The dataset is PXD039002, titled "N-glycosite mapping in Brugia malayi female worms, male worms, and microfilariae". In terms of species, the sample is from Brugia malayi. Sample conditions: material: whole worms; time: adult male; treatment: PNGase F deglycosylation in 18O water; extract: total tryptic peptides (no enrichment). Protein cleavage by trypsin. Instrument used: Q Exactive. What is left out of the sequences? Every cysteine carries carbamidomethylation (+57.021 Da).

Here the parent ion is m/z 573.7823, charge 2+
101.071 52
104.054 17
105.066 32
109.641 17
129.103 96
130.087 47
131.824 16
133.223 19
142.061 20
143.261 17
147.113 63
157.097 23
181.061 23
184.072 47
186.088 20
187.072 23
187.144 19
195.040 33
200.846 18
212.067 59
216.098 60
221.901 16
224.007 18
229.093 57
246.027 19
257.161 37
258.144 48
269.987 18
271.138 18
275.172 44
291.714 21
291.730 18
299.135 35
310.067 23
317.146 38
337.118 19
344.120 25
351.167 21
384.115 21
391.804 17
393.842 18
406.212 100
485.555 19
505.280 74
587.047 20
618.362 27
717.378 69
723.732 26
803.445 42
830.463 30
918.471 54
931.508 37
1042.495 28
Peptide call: NNDGQIVMQK
P(correct): 99%
Mods: none
Formula: C46H79N15O17S
Calculated mass: 1145.5499 Da
Mass error: +0.1 ppm
Explained intensity: 49%
Backbone bonds with an ion: 7 of 9
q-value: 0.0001
Observed mass: 1145.550 Da
Fragment matches: y3 406.212, y1-H2O 129.103, y4 505.280, y1 147.113, b2-NH3 212.067, b2 229.093, y8 918.471, imm(Q) 101.071, y2-NH3 258.144, y1-NH3 130.087, y2 275.172, y7 803.445, y2-H2O 257.161, y5 618.362, b3 344.120, b4-NH3 384.115, imm(M) 104.054